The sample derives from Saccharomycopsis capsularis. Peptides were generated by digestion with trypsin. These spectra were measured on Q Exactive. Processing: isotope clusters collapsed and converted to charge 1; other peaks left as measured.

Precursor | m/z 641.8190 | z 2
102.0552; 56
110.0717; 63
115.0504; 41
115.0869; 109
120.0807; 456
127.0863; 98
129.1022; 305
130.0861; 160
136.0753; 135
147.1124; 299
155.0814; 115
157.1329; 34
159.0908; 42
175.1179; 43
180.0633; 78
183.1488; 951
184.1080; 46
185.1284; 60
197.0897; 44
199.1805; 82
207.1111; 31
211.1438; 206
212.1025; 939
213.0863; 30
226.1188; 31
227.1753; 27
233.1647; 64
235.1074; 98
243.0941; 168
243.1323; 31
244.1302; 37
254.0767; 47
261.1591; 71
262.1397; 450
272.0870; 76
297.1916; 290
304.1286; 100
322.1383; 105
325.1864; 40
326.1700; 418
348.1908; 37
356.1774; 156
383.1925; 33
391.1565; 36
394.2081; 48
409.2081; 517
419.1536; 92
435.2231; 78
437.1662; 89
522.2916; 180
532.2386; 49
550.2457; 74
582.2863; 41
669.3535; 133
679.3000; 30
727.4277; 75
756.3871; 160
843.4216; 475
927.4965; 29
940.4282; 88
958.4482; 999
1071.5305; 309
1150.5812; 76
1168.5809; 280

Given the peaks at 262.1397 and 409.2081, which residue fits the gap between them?
The gap equals 147.0684 and corresponds to phenylalanine (F), which has a residue mass of 147.0684.

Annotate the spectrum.
147.1124 [y1 +K], 262.1397 [y2 +D], 409.2081 [y3 +F], 522.2916 [y4 +L], 669.3535 [y5 +F], 756.3871 [y6 +S], 843.4216 [y7 +S], 958.4482 [y8 +D], 1071.5305 [y9 +L], 1168.5809 [y10 +P], 115.0504 [b2 +GG], 212.1025 [b3 +P], 325.1864 [b4 +L], 129.1022 [y1-H2O], 130.0861 [y1-NH3], 244.1302 [y2-H2O], 940.4282 [y8-H2O], 1150.5812 [y10-H2O], 184.1080 [a3], 297.1916 [a4], 127.0863 [GP-CO internal], 155.0814 [GP internal], 183.1488 [PL-CO internal], 207.1111 [SF-CO internal], 211.1438 [PL internal], 233.1647 [FL-CO internal], 235.1074 [SF internal], 261.1591 [FL internal], 304.1286 [SSF-H2O internal], 322.1383 [SSF internal], 326.1700 [PLD internal], 348.1908 [SFL internal], 383.1925 [GPLD internal], 435.2231 [SSFL internal], 437.1662 [DSSF internal], 120.0807 [Imm-F]

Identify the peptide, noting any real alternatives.
#1 GGPLDSSFLFDK: very high, 99%

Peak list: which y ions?
y1, y2, y3, y4, y5, y6, y7, y8, y9 and y10.

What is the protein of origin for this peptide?
Carbamoyl phosphate synthase arginine-specific small chain (DASC09_001260, A0AAV5QDS2, Saccharomycopsis crataegensis), residues 382 to 393.